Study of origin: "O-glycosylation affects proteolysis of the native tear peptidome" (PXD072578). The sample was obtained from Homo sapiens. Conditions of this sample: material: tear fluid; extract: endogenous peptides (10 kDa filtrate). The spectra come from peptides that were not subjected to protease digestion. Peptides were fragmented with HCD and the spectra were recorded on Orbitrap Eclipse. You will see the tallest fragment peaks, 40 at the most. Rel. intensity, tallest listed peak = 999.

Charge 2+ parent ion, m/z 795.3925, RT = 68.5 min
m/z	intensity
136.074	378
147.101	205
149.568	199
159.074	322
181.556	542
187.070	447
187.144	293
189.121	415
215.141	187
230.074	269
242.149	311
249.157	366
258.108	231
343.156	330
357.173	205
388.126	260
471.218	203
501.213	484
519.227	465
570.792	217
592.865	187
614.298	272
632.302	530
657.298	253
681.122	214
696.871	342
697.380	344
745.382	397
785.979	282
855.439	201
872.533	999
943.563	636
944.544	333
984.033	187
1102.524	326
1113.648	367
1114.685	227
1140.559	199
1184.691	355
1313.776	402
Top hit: LSC[Carbamidomethyl]SALLQDNIADAV
Estimated confidence: very likely, 90%
Calculated mass: 1588.7767 Da; Mass error: -3.9 ppm; Intensity explained: 30%; Bonds covered: 5 of 14; From protein: Lysozyme C (LYZ, P61626); Precursor neutral mass: 1588.770 Da; Order taken from the database: L1-A5, Q8-N10, I11-D13, A14-V15
Assigned peaks: 632.302 = b6, 501.213 = b5-H2O, 519.227 = b5, 189.121 = y2, 745.382 = b7, 343.156 = int. DNI, 1102.524 = b10, 614.298 = b6-H2O, 258.108 = int. ADA, 357.173 = y4-H2O, 471.218 = int. LQDN, 855.439 = b8-H2O